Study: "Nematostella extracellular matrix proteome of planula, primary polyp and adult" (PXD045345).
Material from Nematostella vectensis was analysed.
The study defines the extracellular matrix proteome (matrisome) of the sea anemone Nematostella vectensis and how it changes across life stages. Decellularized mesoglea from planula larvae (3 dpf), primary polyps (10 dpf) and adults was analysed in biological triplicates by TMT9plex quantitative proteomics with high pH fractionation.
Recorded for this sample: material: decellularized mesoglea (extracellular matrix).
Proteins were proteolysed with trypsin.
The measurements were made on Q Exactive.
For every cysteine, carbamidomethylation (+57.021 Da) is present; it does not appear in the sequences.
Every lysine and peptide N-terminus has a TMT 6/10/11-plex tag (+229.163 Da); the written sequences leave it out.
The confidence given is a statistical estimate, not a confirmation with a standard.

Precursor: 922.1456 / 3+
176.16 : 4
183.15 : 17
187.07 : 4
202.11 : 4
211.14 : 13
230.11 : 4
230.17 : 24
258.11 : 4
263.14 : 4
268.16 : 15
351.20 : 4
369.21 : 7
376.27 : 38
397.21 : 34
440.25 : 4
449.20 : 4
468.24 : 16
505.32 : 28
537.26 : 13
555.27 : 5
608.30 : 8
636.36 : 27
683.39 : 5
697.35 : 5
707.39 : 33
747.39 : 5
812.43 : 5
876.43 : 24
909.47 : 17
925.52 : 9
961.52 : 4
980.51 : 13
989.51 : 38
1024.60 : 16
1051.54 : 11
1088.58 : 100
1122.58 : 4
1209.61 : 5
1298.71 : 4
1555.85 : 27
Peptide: VGM(+15.99)VDEIVPLGEASAAAMAAMEK
Confidence in the match: 0.99
Other candidates: none in contention
Modifications: oxidation on M3
Chemical formula: C113[13C]8H204N26[15N]2O38S3
Cleavages seen: 14 of 22
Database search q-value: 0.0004
Protein: Uncharacterized protein (NEMVEDRAFT_v1g114899, A7SE54)
Neutral mass: 2763.415 Da
Matched peaks: 376.27 -> y1, 505.32 -> y2, 636.36 -> y3, 707.39 -> y4, 909.47 -> y6, 980.51 -> y7, 1051.54 -> y8, 1122.58 -> y9, 1209.61 -> y10, 747.39 -> b5, 876.43 -> b6, 989.51 -> b7, 1088.58 -> b8, 1298.71 -> b10, 683.39 -> b5-CH4SO, 812.43 -> b6-CH4SO, 925.52 -> b7-CH4SO, 961.52 -> a7, 183.15 -> PL-CO internal, 187.07 -> GE internal, 211.14 -> PL internal, 230.11 -> ASA internal, 258.11 -> GEA internal, 268.16 -> PLG internal, 397.21 -> PLGE internal, 468.24 -> PLGEA internal, 555.27 -> PLGEAS internal, 230.17 -> whole tag